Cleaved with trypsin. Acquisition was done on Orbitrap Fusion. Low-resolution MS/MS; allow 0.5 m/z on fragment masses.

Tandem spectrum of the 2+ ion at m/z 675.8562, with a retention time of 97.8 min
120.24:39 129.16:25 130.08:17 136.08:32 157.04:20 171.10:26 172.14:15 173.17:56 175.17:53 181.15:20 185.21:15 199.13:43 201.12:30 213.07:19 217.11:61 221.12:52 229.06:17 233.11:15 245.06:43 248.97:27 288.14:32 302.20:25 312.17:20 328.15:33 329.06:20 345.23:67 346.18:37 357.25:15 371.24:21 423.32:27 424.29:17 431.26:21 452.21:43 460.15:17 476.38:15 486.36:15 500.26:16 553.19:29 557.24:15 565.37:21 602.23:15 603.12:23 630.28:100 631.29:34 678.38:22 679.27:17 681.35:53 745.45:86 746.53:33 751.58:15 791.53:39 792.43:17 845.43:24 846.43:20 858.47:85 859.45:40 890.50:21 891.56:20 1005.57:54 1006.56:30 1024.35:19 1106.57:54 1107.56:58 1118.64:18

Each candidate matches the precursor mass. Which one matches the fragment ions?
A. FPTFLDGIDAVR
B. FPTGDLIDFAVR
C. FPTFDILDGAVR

Option A. Matches among the b and y ions: 12 for A, 10 for B and 10 for C.

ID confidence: 99%
Assignments: {"y1+": 175.17, "y3+": 345.23, "y4+": 460.15, "y6+": 630.28, "y7+": 745.45, "y8+": 858.47, "y9+": 1005.57, "y10+": 1106.57, "y11++": 602.23, "b2+": 245.06, "y1-H2O+": 157.04, "b3-H2O+": 328.15, "a2+": 217.11, "y6+ 13C": 631.29, "y7+ 13C": 746.53, "y8+ 13C": 859.45}